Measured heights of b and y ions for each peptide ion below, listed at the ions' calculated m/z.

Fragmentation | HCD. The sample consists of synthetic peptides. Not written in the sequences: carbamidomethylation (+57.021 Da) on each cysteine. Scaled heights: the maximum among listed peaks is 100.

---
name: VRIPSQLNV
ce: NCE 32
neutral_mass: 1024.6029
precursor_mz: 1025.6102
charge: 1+
ms2:
  - mz: 256.177
    intensity: 11.9
    ann: "b2"
  - mz: 369.261
    intensity: 13.5
    ann: "b3"
  - mz: 657.357
    intensity: 23.3
    ann: "y6"
  - mz: 681.404
    intensity: 4.1
    ann: "b6"
  - mz: 770.441
    intensity: 9.3
    ann: "y7"
  - mz: 794.488
    intensity: 5.4
    ann: "b7"
  - mz: 908.531
    intensity: 8.8
    ann: "b8"
  - mz: 926.542
    intensity: 100.0
    ann: "y8"

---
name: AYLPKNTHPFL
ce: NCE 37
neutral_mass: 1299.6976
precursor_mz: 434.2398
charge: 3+
ms2:
  - mz: 132.102
    intensity: 46.4
    ann: "y1"
  - mz: 235.108
    intensity: 84.0
    ann: "b2"
  - mz: 279.170
    intensity: 66.8
    ann: "y2"
  - mz: 376.223
    intensity: 100.0
    ann: "y3"
  - mz: 428.737
    intensity: 7.8
    ann: "y7 2+"
  - mz: 463.248
    intensity: 10.4
    ann: "b8 2+"
  - mz: 477.264
    intensity: 45.2
    ann: "y8 2+"
  - mz: 513.282
    intensity: 13.2
    ann: "y4"
  - mz: 614.330
    intensity: 6.5
    ann: "y5"
  - mz: 728.373
    intensity: 36.6
    ann: "y6"
  - mz: 788.430
    intensity: 10.1
    ann: "b7"
  - mz: 856.468
    intensity: 47.5
    ann: "y7"
  - mz: 953.520
    intensity: 44.2
    ann: "y8"

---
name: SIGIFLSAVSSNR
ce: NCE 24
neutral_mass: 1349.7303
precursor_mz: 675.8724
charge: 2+
ms2:
  - mz: 175.119
    intensity: 1.9
    ann: "y1"
  - mz: 201.123
    intensity: 20.0
    ann: "b2"
  - mz: 258.145
    intensity: 37.1
    ann: "b3"
  - mz: 371.229
    intensity: 27.6
    ann: "b4"
  - mz: 376.194
    intensity: 6.1
    ann: "y3"
  - mz: 463.226
    intensity: 26.8
    ann: "y4"
  - mz: 490.762
    intensity: 8.9
    ann: "y9 2+"
  - mz: 518.297
    intensity: 20.5
    ann: "b5"
  - mz: 547.304
    intensity: 4.3
    ann: "y10 2+"
  - mz: 562.294
    intensity: 28.3
    ann: "y5"
  - mz: 575.814
    intensity: 4.9
    ann: "y11 2+"
  - mz: 631.381
    intensity: 10.4
    ann: "b6"
  - mz: 633.331
    intensity: 49.2
    ann: "y6"
  - mz: 718.413
    intensity: 7.7
    ann: "b7"
  - mz: 720.363
    intensity: 98.6
    ann: "y7"
  - mz: 789.451
    intensity: 3.8
    ann: "b8"
  - mz: 833.448
    intensity: 54.0
    ann: "y8"
  - mz: 888.519
    intensity: 4.9
    ann: "b9"
  - mz: 975.551
    intensity: 2.0
    ann: "b10"
  - mz: 980.516
    intensity: 100.0
    ann: "y9"
  - mz: 1093.600
    intensity: 3.7
    ann: "y10"
  - mz: 1150.621
    intensity: 37.4
    ann: "y11"

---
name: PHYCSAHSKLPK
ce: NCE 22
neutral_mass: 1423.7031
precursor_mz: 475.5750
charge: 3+
ms2:
  - mz: 147.113
    intensity: 4.7
    ann: "y1"
  - mz: 235.119
    intensity: 39.9
    ann: "b2"
  - mz: 244.166
    intensity: 9.3
    ann: "y2"
  - mz: 355.221
    intensity: 13.0
    ann: "y6 2+"
  - mz: 427.174
    intensity: 4.2
    ann: "b7 2+"
  - mz: 514.271
    intensity: 10.5
    ann: "y9 2+"
  - mz: 534.738
    intensity: 7.4
    ann: "b9 2+"
  - mz: 572.377
    intensity: 9.2
    ann: "y5"
  - mz: 591.280
    intensity: 23.0
    ann: "b10 2+"
  - mz: 595.803
    intensity: 100.0
    ann: "y10 2+"
  - mz: 639.806
    intensity: 5.9
    ann: "b11 2+"
  - mz: 664.332
    intensity: 29.5
    ann: "y11 2+"
  - mz: 716.282
    intensity: 6.6
    ann: "b6"

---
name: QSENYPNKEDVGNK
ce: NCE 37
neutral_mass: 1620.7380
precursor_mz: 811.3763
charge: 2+
ms2:
  - mz: 147.113
    intensity: 24.5
    ann: "y1"
  - mz: 216.098
    intensity: 24.8
    ann: "b2"
  - mz: 261.156
    intensity: 27.6
    ann: "y2"
  - mz: 318.177
    intensity: 46.4
    ann: "y3"
  - mz: 345.140
    intensity: 15.8
    ann: "b3"
  - mz: 417.246
    intensity: 54.3
    ann: "y4"
  - mz: 459.183
    intensity: 10.4
    ann: "b4"
  - mz: 500.757
    intensity: 11.3
    ann: "y9 2+"
  - mz: 532.273
    intensity: 28.1
    ann: "y5"
  - mz: 582.288
    intensity: 3.7
    ann: "y10 2+"
  - mz: 622.247
    intensity: 3.5
    ann: "b5"
  - mz: 661.315
    intensity: 26.2
    ann: "y6"
  - mz: 747.347
    intensity: 10.8
    ann: "y13 2+"
  - mz: 789.410
    intensity: 17.8
    ann: "y7"
  - mz: 903.453
    intensity: 15.5
    ann: "y8"
  - mz: 1000.506
    intensity: 100.0
    ann: "y9"
  - mz: 1163.569
    intensity: 13.7
    ann: "y10"
  - mz: 1277.612
    intensity: 3.9
    ann: "y11"
  - mz: 1406.655
    intensity: 2.9
    ann: "y12"

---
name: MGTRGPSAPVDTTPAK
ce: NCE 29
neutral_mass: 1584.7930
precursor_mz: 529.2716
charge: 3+
ms2:
  - mz: 147.113
    intensity: 7.8
    ann: "y1"
  - mz: 189.069
    intensity: 1.2
    ann: "b2"
  - mz: 218.150
    intensity: 1.5
    ann: "y2"
  - mz: 315.203
    intensity: 21.0
    ann: "y3"
  - mz: 344.166
    intensity: 1.4
    ann: "b7 2+"
  - mz: 379.684
    intensity: 6.3
    ann: "b8 2+"
  - mz: 414.727
    intensity: 100.0
    ann: "y8 2+"
  - mz: 416.250
    intensity: 3.8
    ann: "y4"
  - mz: 428.211
    intensity: 14.7
    ann: "b9 2+"
  - mz: 446.218
    intensity: 4.1
    ann: "b4"
  - mz: 450.245
    intensity: 3.9
    ann: "y9 2+"
  - mz: 477.745
    intensity: 1.8
    ann: "b10 2+"
  - mz: 503.239
    intensity: 2.0
    ann: "b5"
  - mz: 517.298
    intensity: 12.4
    ann: "y5"
  - mz: 535.258
    intensity: 1.8
    ann: "b11 2+"
  - mz: 570.798
    intensity: 0.8
    ann: "y12 2+"
  - mz: 585.782
    intensity: 0.8
    ann: "b12 2+"
  - mz: 632.325
    intensity: 51.7
    ann: "y6"
  - mz: 648.849
    intensity: 0.7
    ann: "y13 2+"
  - mz: 687.324
    intensity: 9.6
    ann: "b7"
  - mz: 699.373
    intensity: 6.0
    ann: "y14 2+"
  - mz: 727.884
    intensity: 41.9
    ann: "y15 2+"
  - mz: 731.393
    intensity: 30.9
    ann: "y7"
  - mz: 758.361
    intensity: 86.2
    ann: "b8"
  - mz: 828.446
    intensity: 37.4
    ann: "y8"
  - mz: 899.483
    intensity: 1.8
    ann: "y9"
  - mz: 954.483
    intensity: 1.0
    ann: "b10"
  - mz: 986.515
    intensity: 1.0
    ann: "y10"
  - mz: 1140.589
    intensity: 1.7
    ann: "y12"

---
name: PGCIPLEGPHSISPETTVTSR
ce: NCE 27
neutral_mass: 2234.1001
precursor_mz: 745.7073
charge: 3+
ms2:
  - mz: 155.081
    intensity: 5.6
    ann: "b2"
  - mz: 175.119
    intensity: 1.5
    ann: "y1"
  - mz: 315.112
    intensity: 33.5
    ann: "b3"
  - mz: 363.199
    intensity: 1.6
    ann: "y3"
  - mz: 397.206
    intensity: 1.0
    ann: "y7 2+"
  - mz: 428.196
    intensity: 24.1
    ann: "b4"
  - mz: 445.733
    intensity: 3.1
    ann: "y8 2+"
  - mz: 489.249
    intensity: 1.8
    ann: "y9 2+"
  - mz: 525.249
    intensity: 1.6
    ann: "b5"
  - mz: 529.758
    intensity: 5.2
    ann: "b10 2+"
  - mz: 573.274
    intensity: 9.0
    ann: "b11 2+"
  - mz: 629.816
    intensity: 4.3
    ann: "b12 2+"
  - mz: 638.333
    intensity: 1.0
    ann: "b6"
  - mz: 657.836
    intensity: 1.6
    ann: "y12 2+"
  - mz: 664.362
    intensity: 4.4
    ann: "y6"
  - mz: 673.332
    intensity: 8.9
    ann: "b13 2+"
  - mz: 706.362
    intensity: 2.1
    ann: "y13 2+"
  - mz: 734.873
    intensity: 11.2
    ann: "y14 2+"
  - mz: 767.376
    intensity: 3.5
    ann: "b7"
  - mz: 799.394
    intensity: 4.2
    ann: "y15 2+"
  - mz: 855.936
    intensity: 3.2
    ann: "y16 2+"
  - mz: 890.458
    intensity: 16.2
    ann: "y8"
  - mz: 904.463
    intensity: 100.0
    ann: "y17 2+"
  - mz: 961.005
    intensity: 12.1
    ann: "y18 2+"
  - mz: 977.490
    intensity: 16.1
    ann: "y9"
  - mz: 987.485
    intensity: 1.5
    ann: "b19 2+"
  - mz: 1041.020
    intensity: 7.9
    ann: "y19 2+"
  - mz: 1069.531
    intensity: 14.5
    ann: "y20 2+"
  - mz: 1090.574
    intensity: 5.1
    ann: "y10"
  - mz: 1177.606
    intensity: 4.1
    ann: "y11"

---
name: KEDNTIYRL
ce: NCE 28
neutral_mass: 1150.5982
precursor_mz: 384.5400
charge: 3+
ms2:
  - mz: 132.102
    intensity: 6.3
    ann: "y1"
  - mz: 226.137
    intensity: 1.3
    ann: "y3 2+"
  - mz: 258.145
    intensity: 1.6
    ann: "b2"
  - mz: 288.203
    intensity: 5.7
    ann: "y2"
  - mz: 373.172
    intensity: 3.7
    ann: "b3"
  - mz: 451.266
    intensity: 100.0
    ann: "y3"
  - mz: 487.215
    intensity: 6.5
    ann: "b4"
  - mz: 564.350
    intensity: 17.4
    ann: "y4"
  - mz: 588.262
    intensity: 17.5
    ann: "b5"

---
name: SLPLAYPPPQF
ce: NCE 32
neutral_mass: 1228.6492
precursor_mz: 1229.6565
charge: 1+
ms2:
  - mz: 201.123
    intensity: 0.6
    ann: "b2"
  - mz: 294.145
    intensity: 4.1
    ann: "y2"
  - mz: 298.176
    intensity: 2.7
    ann: "b3"
  - mz: 391.198
    intensity: 31.2
    ann: "y3"
  - mz: 411.260
    intensity: 1.4
    ann: "b4"
  - mz: 482.297
    intensity: 3.0
    ann: "b5"
  - mz: 488.250
    intensity: 98.6
    ann: "y4"
  - mz: 585.303
    intensity: 100.0
    ann: "y5"
  - mz: 645.361
    intensity: 0.8
    ann: "b6"
  - mz: 742.413
    intensity: 0.7
    ann: "b7"
  - mz: 748.366
    intensity: 2.2
    ann: "y6"
  - mz: 839.466
    intensity: 0.3
    ann: "b8"
  - mz: 1029.540
    intensity: 0.5
    ann: "y9"

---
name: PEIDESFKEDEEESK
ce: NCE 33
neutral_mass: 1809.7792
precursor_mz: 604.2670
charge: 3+
ms2:
  - mz: 147.113
    intensity: 53.7
    ann: "y1"
  - mz: 227.103
    intensity: 100.0
    ann: "b2"
  - mz: 234.145
    intensity: 70.1
    ann: "y2"
  - mz: 340.187
    intensity: 17.1
    ann: "b3"
  - mz: 363.187
    intensity: 14.9
    ann: "y3"
  - mz: 455.214
    intensity: 32.5
    ann: "b4"
  - mz: 492.230
    intensity: 14.0
    ann: "y4"
  - mz: 497.222
    intensity: 21.8
    ann: "y8 2+"
  - mz: 538.251
    intensity: 7.8
    ann: "b9 2+"
  - mz: 570.756
    intensity: 9.3
    ann: "y9 2+"
  - mz: 595.764
    intensity: 16.0
    ann: "b10 2+"
  - mz: 614.272
    intensity: 18.0
    ann: "y10 2+"
  - mz: 621.273
    intensity: 22.2
    ann: "y5"
  - mz: 671.288
    intensity: 13.6
    ann: "b6"
  - mz: 678.794
    intensity: 33.6
    ann: "y11 2+"
  - mz: 736.300
    intensity: 74.6
    ann: "y6"
  - mz: 736.307
    intensity: 74.6
    ann: "y12 2+"
  - mz: 792.849
    intensity: 81.1
    ann: "y13 2+"
  - mz: 857.370
    intensity: 52.9
    ann: "y14 2+"
  - mz: 865.342
    intensity: 59.9
    ann: "y7"
  - mz: 993.437
    intensity: 21.6
    ann: "y8"
  - mz: 1227.538
    intensity: 6.5
    ann: "y10"
  - mz: 1471.607
    intensity: 7.4
    ann: "y12"

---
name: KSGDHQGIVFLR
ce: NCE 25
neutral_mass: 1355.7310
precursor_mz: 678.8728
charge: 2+
ms2:
  - mz: 175.119
    intensity: 21.4
    ann: "y1"
  - mz: 388.183
    intensity: 47.3
    ann: "b4"
  - mz: 435.271
    intensity: 8.3
    ann: "y3"
  - mz: 485.285
    intensity: 20.2
    ann: "y8 2+"
  - mz: 525.242
    intensity: 8.8
    ann: "b5"
  - mz: 534.340
    intensity: 10.2
    ann: "y4"
  - mz: 571.309
    intensity: 29.2
    ann: "y10 2+"
  - mz: 614.825
    intensity: 100.0
    ann: "y11 2+"
  - mz: 653.300
    intensity: 11.8
    ann: "b6"
  - mz: 704.445
    intensity: 31.5
    ann: "y6"
  - mz: 832.504
    intensity: 24.2
    ann: "y7"
  - mz: 922.474
    intensity: 9.6
    ann: "b9"
  - mz: 969.563
    intensity: 67.6
    ann: "y8"
  - mz: 1182.627
    intensity: 9.9
    ann: "b11"
  - mz: 1228.643
    intensity: 9.1
    ann: "y11"

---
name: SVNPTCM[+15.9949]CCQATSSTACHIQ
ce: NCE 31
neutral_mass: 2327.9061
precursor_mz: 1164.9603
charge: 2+
ms2:
  - mz: 187.108
    intensity: 22.2
    ann: "b2"
  - mz: 260.160
    intensity: 14.1
    ann: "y2"
  - mz: 301.151
    intensity: 29.4
    ann: "b3"
  - mz: 397.219
    intensity: 37.7
    ann: "y3"
  - mz: 499.251
    intensity: 8.6
    ann: "b5"
  - mz: 557.250
    intensity: 33.5
    ann: "y4"
  - mz: 628.287
    intensity: 26.7
    ann: "y5"
  - mz: 729.335
    intensity: 28.5
    ann: "y6"
  - mz: 816.367
    intensity: 41.5
    ann: "y7"
  - mz: 903.399
    intensity: 54.9
    ann: "y8"
  - mz: 915.838
    intensity: 8.2
    ann: "y15 2+"
  - mz: 966.348
    intensity: 10.7
    ann: "b8"
  - mz: 966.362
    intensity: 10.7
    ann: "y16 2+"
  - mz: 1004.447
    intensity: 70.2
    ann: "y9"
  - mz: 1014.889
    intensity: 100.0
    ann: "y17 2+"
  - mz: 1071.910
    intensity: 18.6
    ann: "y18 2+"
  - mz: 1075.484
    intensity: 45.9
    ann: "y10"
  - mz: 1203.542
    intensity: 13.4
    ann: "y11"
  - mz: 1363.573
    intensity: 27.1
    ann: "y12"
  - mz: 1523.604
    intensity: 33.0
    ann: "y13"
  - mz: 1670.639
    intensity: 10.3
    ann: "y14"